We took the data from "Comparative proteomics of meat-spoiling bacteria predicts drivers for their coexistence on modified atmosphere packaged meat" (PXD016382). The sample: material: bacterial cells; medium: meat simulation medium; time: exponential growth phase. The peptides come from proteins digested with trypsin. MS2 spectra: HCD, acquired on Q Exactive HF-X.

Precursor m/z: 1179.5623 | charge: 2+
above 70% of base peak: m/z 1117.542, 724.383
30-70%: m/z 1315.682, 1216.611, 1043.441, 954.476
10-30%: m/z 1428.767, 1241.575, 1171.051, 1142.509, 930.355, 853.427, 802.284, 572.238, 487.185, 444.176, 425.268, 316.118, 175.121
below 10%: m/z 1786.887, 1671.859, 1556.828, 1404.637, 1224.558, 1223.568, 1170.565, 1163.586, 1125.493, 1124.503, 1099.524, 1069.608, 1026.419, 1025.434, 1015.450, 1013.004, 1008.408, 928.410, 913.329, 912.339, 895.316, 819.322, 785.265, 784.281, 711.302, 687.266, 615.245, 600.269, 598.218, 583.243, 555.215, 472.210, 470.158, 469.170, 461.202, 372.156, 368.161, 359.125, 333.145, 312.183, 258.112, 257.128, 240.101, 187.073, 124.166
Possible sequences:
  DAEQQDDQIVVYTEPSDLHR, probability 99%
Chemical formula: C99H152N28O39
Precursor mass error: +13.9 ppm
Matched intensity: 91%
Observed mass: 2357.110 Da
Order taken from the database: D1-A2, P15-D17
Annotation: y1 175.121; y2 312.183; y3 425.268; y6 724.383; y7 853.427; y8 954.476; y9 1117.542; y10 1216.611; y11 1315.682; y12 1428.767; y13 1556.828; y14 1671.859; y15 1786.887; b2 187.073; b3 316.118; b4 444.176; b5 572.238; b6 687.266; b8 930.355; b9 1043.441; b10 1142.509; b11 1241.575; b12 1404.637; y9-H2O 1099.524; y17-H2O^2+ 1013.004; b5-NH3 555.215; b7-H2O 784.281; b7-NH3 785.265; b8-H2O 912.339; b8-NH3 913.329; b9-H2O 1025.434; b9-NH3 1026.419; b10-H2O 1124.503; b10-NH3 1125.493; b11-H2O 1223.568; b11-NH3 1224.558; a9 1015.450; prec-H2O^2+ 1170.565; prec-NH3^2+ 1171.051; internal EQ-H2O 240.101; internal QQ 257.128; internal EQ 258.112; internal QDD 359.125; internal QQD 372.156; internal DDQI 472.210; internal QQDD 487.185